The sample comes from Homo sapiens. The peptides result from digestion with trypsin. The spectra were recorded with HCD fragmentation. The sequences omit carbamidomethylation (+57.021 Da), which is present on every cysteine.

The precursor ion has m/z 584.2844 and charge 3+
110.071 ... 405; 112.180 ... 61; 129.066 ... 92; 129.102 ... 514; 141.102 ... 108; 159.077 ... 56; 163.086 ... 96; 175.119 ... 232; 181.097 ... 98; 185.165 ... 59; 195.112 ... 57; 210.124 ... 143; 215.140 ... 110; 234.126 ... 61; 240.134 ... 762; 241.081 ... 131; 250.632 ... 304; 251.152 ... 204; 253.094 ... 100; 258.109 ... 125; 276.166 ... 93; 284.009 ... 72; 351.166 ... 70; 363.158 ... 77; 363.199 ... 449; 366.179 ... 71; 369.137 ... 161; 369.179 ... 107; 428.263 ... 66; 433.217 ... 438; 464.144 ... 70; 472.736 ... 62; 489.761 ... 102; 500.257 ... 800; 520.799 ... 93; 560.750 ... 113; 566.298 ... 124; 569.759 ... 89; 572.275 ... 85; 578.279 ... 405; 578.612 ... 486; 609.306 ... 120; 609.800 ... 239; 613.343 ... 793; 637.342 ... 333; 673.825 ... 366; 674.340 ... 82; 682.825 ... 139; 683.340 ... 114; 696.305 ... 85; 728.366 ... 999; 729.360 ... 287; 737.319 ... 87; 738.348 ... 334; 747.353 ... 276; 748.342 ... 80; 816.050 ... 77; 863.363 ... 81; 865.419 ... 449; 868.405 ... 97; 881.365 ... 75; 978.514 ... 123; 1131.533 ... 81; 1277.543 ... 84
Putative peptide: [+42.0106]-SKEEQELHDIHSTR
Chance of being right: 99%
Modified residues: acetylation on the N-terminus
Chemical formula: C72H115N23O28
Theoretical neutral mass: 1749.8282 Da
Error: +1.8 ppm
Intensity explained: 70%
Backbone bonds with an ion: 10 of 13
Protein match: Neuronal membrane glycoprotein M6-a (GPM6A, P51674)
Protein's organism: Homo sapiens
Residues the ladder does not order: S1-K2, E4-E6
Peak annotations:
110.071	Imm-H
175.119	y1
240.134	b2-H2O
250.632	y4^2
251.152	int LH
253.094	int HD
258.109	int EQ
276.166	y2
363.199	y3
366.179	int LHD
369.179	b3-H2O
433.217	y7^2
489.761	y8^2
500.257	y4
560.750	b9-H2O^2
569.759	b9^2
578.279	p-H2O^3
578.612	p-NH3^3
609.306	y10-H2O^2
609.800	y10-NH3^2
613.343	y5
673.825	y11-H2O^2
682.825	y11^2
728.366	y6
738.348	b12^2
747.353	y12^2
865.419	y7
868.405	b7-H2O
978.514	y8